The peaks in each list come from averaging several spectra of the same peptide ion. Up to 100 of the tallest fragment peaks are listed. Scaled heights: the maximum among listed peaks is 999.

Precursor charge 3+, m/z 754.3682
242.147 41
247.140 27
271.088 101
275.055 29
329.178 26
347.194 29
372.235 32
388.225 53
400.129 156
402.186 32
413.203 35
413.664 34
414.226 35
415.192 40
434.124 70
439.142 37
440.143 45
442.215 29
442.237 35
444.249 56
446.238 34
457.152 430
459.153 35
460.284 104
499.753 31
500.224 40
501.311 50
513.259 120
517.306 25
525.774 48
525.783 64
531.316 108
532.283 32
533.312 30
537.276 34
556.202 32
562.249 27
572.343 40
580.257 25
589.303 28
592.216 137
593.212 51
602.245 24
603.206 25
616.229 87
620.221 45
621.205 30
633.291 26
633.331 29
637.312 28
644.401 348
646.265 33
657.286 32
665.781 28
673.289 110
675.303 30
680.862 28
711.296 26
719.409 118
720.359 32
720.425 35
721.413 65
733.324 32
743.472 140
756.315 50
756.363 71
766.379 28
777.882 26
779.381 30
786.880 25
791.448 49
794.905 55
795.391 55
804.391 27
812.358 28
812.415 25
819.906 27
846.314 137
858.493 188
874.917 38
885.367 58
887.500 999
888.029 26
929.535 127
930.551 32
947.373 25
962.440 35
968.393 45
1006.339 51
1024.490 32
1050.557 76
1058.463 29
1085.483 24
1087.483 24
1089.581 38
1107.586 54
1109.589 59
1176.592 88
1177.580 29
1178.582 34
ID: AAVEAAC[+57.0215]PDTVSC[+57.0215]ADVLALATR, 0.99
Calculated mass: 2260.0828 Da | Residues the ladder does not order: A1-V3, E4-A5, P8-D9, T10-V11, A20-R22
Interpreted peaks:
m/z 242.147: b3
m/z 347.194: y3
m/z 372.235: y7^2
m/z 413.203: internal-PDTV
m/z 414.226: a5
m/z 434.124: internal-SC[+57.0215]AD
m/z 442.215: b5
m/z 460.284: y4
m/z 500.224: internal-PDTVS
m/z 513.259: b6
m/z 531.316: y5
m/z 644.401: y6
m/z 673.289: b7
m/z 743.472: y7
m/z 794.905: y15^2
m/z 858.493: y8
m/z 874.917: y16^2
m/z 885.367: b9
m/z 929.535: y9
m/z 930.551: y9 M+1
m/z 968.393: b10-H2O
m/z 1085.483: b11
m/z 1089.581: y10
m/z 1176.592: y11
m/z 1177.580: y11 M+1
m/z 1178.582: y11 M+2

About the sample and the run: Sample organism: Zea mays. Tandem mass spectra were obtained by CID.